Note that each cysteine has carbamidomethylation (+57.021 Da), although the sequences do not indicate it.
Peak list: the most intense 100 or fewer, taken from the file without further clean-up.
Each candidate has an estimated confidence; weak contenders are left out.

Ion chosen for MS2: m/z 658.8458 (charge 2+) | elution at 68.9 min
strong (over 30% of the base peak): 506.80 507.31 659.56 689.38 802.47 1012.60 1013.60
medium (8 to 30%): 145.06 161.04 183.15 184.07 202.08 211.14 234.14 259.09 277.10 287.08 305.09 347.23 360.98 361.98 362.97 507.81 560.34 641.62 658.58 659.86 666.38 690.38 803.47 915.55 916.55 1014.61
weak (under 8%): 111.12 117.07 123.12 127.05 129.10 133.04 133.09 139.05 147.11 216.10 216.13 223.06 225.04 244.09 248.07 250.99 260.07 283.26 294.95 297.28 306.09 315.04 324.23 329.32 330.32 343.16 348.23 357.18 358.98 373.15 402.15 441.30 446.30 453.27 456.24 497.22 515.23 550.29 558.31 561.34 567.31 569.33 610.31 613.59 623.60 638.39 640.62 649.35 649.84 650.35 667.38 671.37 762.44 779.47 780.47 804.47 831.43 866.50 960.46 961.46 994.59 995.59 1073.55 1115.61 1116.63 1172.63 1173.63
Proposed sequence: SGCPLLENVISK
Estimated probability: 0.99
PTMs: only the fixed ones
Chemical formula: C56H97N15O19S
Calculated monoisotopic mass: 1315.6806 Da
Cleavages seen: 10 of 11
Source protein: Mammaglobin-A (SCGB2A2, Q13296)
Location: 20-31
Species: Homo sapiens
Stretches of unproven order: S1-G2
Assigned peaks: y1 at 147.11; y2 at 234.14; y3 at 347.23; y4 at 446.30; y5 at 560.34; y6 at 689.38; y7 at 802.47; y8 at 915.55; y9 at 1012.60; y9^2 at 506.80; y10 at 1172.63; b2 at 145.06; b3 at 305.09; b4 at 402.15; b5 at 515.23; y1-H2O at 129.10; y2-H2O at 216.13; y6-H2O at 671.37; y9-H2O at 994.59; b2-H2O at 127.05; b3-H2O at 287.08; b5-H2O at 497.22; a2 at 117.07; a3 at 277.10; parent-H2O^2 at 649.84; internal-PL-CO at 183.15; internal-PL at 211.14; internal-EN-CO at 216.10; internal-EN at 244.09; internal-PLL at 324.23; internal-ENV at 343.16; internal-LEN at 357.18; internal-PLLE at 453.27; internal-LENV at 456.24; internal-PLLEN at 567.31; internal-PLLENV at 666.38; imm C(cam) at 133.04; b3 13C at 306.09; y3 13C at 348.23; y9^2 13C at 507.31; y9^2 13C2 at 507.81; y5 13C at 561.34; parent-H2O^2 13C at 650.35; internal-PLLENV 13C at 667.38; y6 13C at 690.38; y7 13C at 803.47; y7 13C2 at 804.47; y8 13C at 916.55; y9-H2O 13C at 995.59; y9 13C at 1013.60; y9 13C2 at 1014.61; y10 13C at 1173.63

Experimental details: Sample from Homo sapiens. Fragmentation used: HCD.